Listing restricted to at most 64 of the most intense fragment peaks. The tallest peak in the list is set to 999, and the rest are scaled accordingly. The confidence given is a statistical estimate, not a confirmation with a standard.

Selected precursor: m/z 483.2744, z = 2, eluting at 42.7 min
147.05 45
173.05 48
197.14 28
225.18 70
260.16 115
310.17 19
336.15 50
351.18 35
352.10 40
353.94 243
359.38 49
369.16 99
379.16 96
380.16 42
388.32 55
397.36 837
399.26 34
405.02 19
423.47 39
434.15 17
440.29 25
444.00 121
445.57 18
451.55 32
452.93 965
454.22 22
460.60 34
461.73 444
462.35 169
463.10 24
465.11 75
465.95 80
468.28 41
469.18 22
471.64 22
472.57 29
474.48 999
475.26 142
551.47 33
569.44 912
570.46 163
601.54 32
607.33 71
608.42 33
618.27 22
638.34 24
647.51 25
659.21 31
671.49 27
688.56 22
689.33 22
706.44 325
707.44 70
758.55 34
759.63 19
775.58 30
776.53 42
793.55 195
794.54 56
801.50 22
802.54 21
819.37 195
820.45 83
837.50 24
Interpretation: [Carbamyl]-ESHPLVLK, probability 85%; or something unlisted, probability 15%
Molecular formula: C43H72N12O13
Calculated monoisotopic mass: 964.5342 Da
Backbone bonds with an ion: 4 of 7
From protein: Putative phosphoesterase YjcG (yjcG, O31629)
Protein's organism: Bacillus subtilis
Precursor neutral mass: 964.534 Da
Order taken from the database: S2-H3, P4-L5, V6-L7
Interpreted peaks: 173.05 (b1) | 260.16 (b2 or y2) | 353.94 (y6(2+) or b6(2+)) | 359.38 (y3) | 369.16 (a3) | 379.16 (b3-H2O) | 397.36 (y7(2+) or b3) | 474.48 (parent-H2O(2+)) | 551.47 (y5-H2O) | 569.44 (y5) | 570.46 (y5 M+1) | 607.33 (b5) | 608.42 (b5 M+1) | 706.44 (y6 or b6) | 775.58 (y7-H2O) | 776.53 (y7-NH3) | 793.55 (y7) | 794.54 (y7 M+1) | 801.50 (b7-H2O) | 819.37 (b7) | 820.45 (b7 M+1)

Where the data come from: This sample is of Bacillus subtilis subsp. subtilis str. 168 origin. Conditions of this sample: strain: 168 trp+; material: cells; extract: Lys-C digest; method: LTQ Orbitrap Elite, CID. Peptides were fragmented with CID. Fragment m/z values are accurate only to about 0.5.